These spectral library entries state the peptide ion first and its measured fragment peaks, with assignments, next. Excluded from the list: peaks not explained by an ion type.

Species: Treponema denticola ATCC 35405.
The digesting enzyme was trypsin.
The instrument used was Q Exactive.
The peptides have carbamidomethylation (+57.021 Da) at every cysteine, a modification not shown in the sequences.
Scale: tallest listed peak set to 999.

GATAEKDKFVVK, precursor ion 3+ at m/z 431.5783
120.081,152 Imm-F
129.066,248 b(2)
129.102,999 y(1)-H2O
130.086,462 y(1)-NH3
147.113,515 y(1)
212.103,67 b(3)-H2O
226.119,59 int ATA-H2O
228.171,57 y(2)-H2O
230.113,43 b(3)
244.130,73 int ATA
246.181,302 y(2)
302.135,21 int TAE
345.250,86 y(3)
372.225,25 int KDK
444.207,26 int AEKD
487.788,99 y(8)-H2O 2+
490.266,50 int DKFV
492.319,111 y(4)
496.792,53 y(8) 2+
519.293,20 int KDKF
532.312,93 y(9) 2+
582.838,56 y(10) 2+
620.417,27 y(5)
717.429,61 y(6)-H2O
735.438,111 y(6)
863.536,100 y(7)
992.584,16 y(8)
Match probability: 0.99

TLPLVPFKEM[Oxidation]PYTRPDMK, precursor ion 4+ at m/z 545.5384
120.081,234 Imm-F
129.102,591 y(1)-H2O
130.086,153 y(1)-NH3
136.076,245 Imm-Y
147.113,199 y(1)
187.144,999 a(2)
197.129,52 b(2)-H2O
215.139,153 b(2)
260.143,35 y(2)-H2O
278.153,189 y(2)
310.212,61 int PLV
373.225,60 int PFK
393.179,31 y(3)
502.267,70 int PFKE
642.296,29 y(10) 2+
674.341,59 y(11)-CH4SO 2+
706.339,84 y(11) 2+
730.350,83 y(6)-NH3
747.382,30 y(6)
779.873,35 y(12) 2+
796.400,61 y(13)-CH4SO 2+
828.395,53 y(13) 2+
910.450,36 y(7)
989.479,26 y(8)-H2O
1007.498,215 y(8)
1090.537,104 y(9)-CH4SO
1154.536,34 y(9)
1219.583,84 y(10)-CH4SO
1347.682,29 y(11)-CH4SO
Match probability: 0.99